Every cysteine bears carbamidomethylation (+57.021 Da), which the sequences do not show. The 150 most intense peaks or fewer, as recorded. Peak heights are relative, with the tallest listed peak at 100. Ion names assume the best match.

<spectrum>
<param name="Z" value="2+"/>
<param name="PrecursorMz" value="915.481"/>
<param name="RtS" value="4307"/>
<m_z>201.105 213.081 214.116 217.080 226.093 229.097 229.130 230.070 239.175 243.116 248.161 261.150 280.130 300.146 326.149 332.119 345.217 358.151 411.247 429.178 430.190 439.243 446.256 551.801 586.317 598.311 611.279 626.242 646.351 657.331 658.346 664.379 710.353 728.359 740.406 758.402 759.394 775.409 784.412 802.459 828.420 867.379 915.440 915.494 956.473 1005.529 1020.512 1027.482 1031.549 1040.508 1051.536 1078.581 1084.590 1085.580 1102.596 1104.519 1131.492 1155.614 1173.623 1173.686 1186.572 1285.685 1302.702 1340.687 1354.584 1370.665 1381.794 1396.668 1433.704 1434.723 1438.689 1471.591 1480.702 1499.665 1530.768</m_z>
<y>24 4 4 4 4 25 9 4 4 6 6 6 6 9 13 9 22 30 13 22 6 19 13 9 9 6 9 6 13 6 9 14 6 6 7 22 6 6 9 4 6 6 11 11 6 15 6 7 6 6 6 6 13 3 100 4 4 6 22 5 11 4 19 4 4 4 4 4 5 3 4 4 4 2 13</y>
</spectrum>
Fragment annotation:
248.16,y2
345.22,y3
446.26,y4
664.38,y6
1005.53,y9
1102.60,y10
551.80,y10^2+
1173.62,y11
1302.70,y12
1433.70,y13
1530.77,y14
657.33,b6
728.36,b7
646.35,y6-18
1084.59,y10-18
1085.58,y10-17
1155.61,y11-18
710.35,b7-18
429.18,internal PMEA
ID: VTVPMEAPPMIFATPTK
Confidence in the match: 99%
Lower-ranked matches: n/a
Modifications: none
Formula: C84H136N18O23S2
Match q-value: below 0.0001
Protein: Cytochrome c oxidase subunit 7A2-like, mitochondrial (COX7R, C1BGD9)
Position in protein: 27-43
Species: Oncorhynchus mykiss
Neutral mass: 1828.947 Da
Residues whose order the peaks leave open: V1-V3, P9-I11, F12-A13, T16-K17

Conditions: Sample from Oncorhynchus mykiss. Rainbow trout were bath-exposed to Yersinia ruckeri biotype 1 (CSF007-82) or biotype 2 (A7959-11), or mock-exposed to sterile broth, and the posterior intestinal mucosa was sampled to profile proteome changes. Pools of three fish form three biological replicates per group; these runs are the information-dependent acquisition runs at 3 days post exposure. Conditions of this sample: material: posterior intestinal mucosa; treatment: Yersinia ruckeri biotype 2 (A7959-11) bath exposure; time: 3 days post exposure; extract: FASP tryptic digest. Proteins were cut into peptides with trypsin. The data come from TripleTOF 5600.